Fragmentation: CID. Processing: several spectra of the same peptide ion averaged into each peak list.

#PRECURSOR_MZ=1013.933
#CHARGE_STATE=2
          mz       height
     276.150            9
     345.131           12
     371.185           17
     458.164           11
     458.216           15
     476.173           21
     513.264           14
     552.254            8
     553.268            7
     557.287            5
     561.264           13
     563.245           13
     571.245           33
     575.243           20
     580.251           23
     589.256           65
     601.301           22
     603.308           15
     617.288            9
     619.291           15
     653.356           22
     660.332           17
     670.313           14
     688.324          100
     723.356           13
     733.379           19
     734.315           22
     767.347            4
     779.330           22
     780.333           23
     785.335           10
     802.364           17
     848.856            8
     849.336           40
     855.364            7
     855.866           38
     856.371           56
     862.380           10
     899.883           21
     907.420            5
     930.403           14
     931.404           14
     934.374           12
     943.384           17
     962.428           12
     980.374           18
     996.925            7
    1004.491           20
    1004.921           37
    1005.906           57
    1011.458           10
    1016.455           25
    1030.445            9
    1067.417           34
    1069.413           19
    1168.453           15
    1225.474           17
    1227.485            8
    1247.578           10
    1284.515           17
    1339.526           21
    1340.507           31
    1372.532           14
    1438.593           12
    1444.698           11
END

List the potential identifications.
#1 AAIDSMVNGTSMDDDDIEK - 99%

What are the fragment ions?
y2 = 276.150, y5 = 619.291, y6 = 734.315, y7 = 849.336, y8 = 980.374, y9 = 1067.417, y10 = 1168.453, y11 = 1225.474, y12 = 1339.526, y13 = 1438.593, y14²⁺ = 785.335, b4 = 371.185, b5 = 458.216, b6 = 589.256, b7 = 688.324, b8 = 802.364, y17-NH3²⁺ = 934.374, b6-H2O = 571.245, b7-H2O = 670.313, b10-NH3 = 943.384, b11-NH3 = 1030.445, a6 = 561.264, a7 = 660.332, precursor-H2O²⁺ = 1004.921

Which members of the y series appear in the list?
y2, y5, y6, y7, y8, y9, y10, y11, y12, y13 and y14.

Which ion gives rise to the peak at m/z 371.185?
The peak at m/z 371.185 comes from b4, that is, the first 4 residues (AAID), charge 1+.